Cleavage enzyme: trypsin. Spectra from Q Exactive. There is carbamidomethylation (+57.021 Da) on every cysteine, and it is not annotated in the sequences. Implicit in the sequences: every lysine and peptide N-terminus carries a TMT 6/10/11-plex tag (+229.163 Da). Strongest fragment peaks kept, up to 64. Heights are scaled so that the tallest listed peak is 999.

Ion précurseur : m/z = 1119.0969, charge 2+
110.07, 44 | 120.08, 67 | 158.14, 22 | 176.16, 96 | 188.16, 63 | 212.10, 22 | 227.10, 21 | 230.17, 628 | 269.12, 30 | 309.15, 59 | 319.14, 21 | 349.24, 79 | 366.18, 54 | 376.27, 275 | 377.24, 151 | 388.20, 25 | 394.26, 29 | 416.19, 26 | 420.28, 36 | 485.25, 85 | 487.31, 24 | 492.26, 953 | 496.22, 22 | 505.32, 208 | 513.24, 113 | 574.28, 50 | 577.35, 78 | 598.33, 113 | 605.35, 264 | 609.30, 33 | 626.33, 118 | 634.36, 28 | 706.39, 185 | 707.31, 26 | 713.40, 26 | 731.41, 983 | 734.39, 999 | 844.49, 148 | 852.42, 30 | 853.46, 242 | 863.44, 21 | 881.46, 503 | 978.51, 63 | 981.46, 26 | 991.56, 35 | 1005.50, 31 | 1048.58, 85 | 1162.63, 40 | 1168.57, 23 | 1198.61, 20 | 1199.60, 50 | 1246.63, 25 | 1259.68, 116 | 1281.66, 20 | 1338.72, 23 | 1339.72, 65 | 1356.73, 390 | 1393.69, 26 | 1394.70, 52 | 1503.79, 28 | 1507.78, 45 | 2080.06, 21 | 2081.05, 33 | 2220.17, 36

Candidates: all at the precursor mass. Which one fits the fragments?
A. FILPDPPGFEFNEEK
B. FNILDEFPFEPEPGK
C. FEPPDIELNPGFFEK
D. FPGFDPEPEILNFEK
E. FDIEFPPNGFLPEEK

Best fit: E

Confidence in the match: secure, 99%
Fragment ions: 376.27 -> y1 +K | 505.32 -> y2 +E | 634.36 -> y3 +E | 731.41 -> y4 +P | 844.49 -> y5 +L | 991.56 -> y6 +F | 1048.58 -> y7 +G | 1162.63 -> y8 +N | 1259.68 -> y9 +P | 1356.73 -> y10 +P | 1503.79 -> y11 +F | 377.24 -> b1 +F | 492.26 -> b2 +D | 605.35 -> b3 +I | 734.39 -> b4 +E | 881.46 -> b5 +F | 978.51 -> b6 +P | 1246.63 -> b9 +PNG | 1393.69 -> b10 +F | 487.31 -> y2-H2O | 713.40 -> y4-H2O | 1338.72 -> y10-H2O | 1339.72 -> y10-NH3 | 863.44 -> b5-H2O | 349.24 -> a1 | 577.35 -> a3 | 706.39 -> a4 | 853.46 -> a5 | 212.10 -> int. PN | 227.10 -> int. PE | 269.12 -> int. PNG | 309.15 -> int. PPN | 319.14 -> int. NGF | 366.18 -> int. PPNG | 416.19 -> int. PNGF | 513.24 -> int. PPNGF | 626.33 -> int. PPNGFL | 120.08 -> immonium F | 230.17 -> intact tag